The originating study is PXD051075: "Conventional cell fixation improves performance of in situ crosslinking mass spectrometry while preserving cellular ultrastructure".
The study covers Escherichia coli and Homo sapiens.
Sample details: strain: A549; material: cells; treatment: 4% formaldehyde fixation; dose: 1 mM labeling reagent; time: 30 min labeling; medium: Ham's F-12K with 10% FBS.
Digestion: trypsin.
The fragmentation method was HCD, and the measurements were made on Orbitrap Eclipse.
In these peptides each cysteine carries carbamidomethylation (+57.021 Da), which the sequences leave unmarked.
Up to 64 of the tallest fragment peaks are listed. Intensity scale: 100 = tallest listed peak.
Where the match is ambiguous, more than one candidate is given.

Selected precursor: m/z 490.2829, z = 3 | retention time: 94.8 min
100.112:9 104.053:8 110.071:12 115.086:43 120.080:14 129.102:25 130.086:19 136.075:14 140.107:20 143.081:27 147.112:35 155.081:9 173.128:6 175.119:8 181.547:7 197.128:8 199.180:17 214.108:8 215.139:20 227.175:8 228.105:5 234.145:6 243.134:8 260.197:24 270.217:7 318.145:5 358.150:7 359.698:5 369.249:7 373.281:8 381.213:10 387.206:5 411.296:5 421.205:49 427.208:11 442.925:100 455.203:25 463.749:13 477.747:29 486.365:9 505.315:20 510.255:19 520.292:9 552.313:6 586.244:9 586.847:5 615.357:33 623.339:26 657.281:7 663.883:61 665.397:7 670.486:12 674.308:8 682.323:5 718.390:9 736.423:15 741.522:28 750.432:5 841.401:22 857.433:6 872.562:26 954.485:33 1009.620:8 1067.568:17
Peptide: AAPGYHMAK[Propionyl]LIIK [probable, 90%]
Modifications: propionylation on K9
Chemical formula: C69H113N17O16S
Precursor mass error: -0.2 ppm
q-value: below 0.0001
Protein: Glycogen phosphorylase, brain form (PYGB, P11216)
Species: Homo sapiens
Residues the ladder does not order: none
Peaks accounted for:
mz,ion
104.053,immonium M
110.071,immonium H
115.086,a(2)
129.102,y(1)-H2O
130.086,y(1)-NH3
136.075,immonium Y
143.081,b(2)
147.112,y(1)
260.197,y(2)
318.145,internal-PGY
358.150,internal-GYH
369.249,internal-AK[Propionyl]L
373.281,y(3)
387.206,internal-MAK[Propionyl]
411.296,internal-K[Propionyl]LI
442.925,y(11)^3
455.203,internal-PGYH
486.365,y(4)
505.315,y(8)^2
586.244,internal-PGYHM
586.847,y(9)^2
615.357,y(10)^2
657.281,internal-PGYHMA
663.883,y(11)^2
670.486,y(5)
741.522,y(6)
872.562,y(7)
1009.620,y(8)